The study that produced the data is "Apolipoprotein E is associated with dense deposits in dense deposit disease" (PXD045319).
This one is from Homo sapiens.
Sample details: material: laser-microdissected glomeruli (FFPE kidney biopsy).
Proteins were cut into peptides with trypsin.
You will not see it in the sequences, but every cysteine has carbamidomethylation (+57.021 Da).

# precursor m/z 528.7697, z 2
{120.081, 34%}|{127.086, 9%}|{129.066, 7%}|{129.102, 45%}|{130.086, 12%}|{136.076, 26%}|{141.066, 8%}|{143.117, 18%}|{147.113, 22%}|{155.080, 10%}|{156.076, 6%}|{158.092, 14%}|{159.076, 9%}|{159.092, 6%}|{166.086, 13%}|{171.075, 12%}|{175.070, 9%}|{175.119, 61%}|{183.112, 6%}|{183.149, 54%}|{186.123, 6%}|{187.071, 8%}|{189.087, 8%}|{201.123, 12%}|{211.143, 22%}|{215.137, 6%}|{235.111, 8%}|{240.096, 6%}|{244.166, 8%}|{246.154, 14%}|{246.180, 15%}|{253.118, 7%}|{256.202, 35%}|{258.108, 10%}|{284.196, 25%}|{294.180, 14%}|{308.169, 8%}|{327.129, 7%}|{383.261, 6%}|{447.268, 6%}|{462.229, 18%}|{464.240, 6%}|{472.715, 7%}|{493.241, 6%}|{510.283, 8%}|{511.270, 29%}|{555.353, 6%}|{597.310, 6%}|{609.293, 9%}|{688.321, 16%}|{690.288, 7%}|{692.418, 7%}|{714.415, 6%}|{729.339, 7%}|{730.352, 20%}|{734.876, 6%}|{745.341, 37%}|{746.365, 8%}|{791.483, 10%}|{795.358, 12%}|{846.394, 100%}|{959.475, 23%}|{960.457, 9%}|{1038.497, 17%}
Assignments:
158.092 y1-NH3
175.119 y1
183.149 a2
211.143 b2
284.196 a3
294.180 b3-H2O
462.229 y4
688.321 y6
745.341 y7
846.394 y8
959.475 y9
Proposed peptide: PLTGPETEGR 99%
Modified residues: none | Bond coverage: 6 of 9 | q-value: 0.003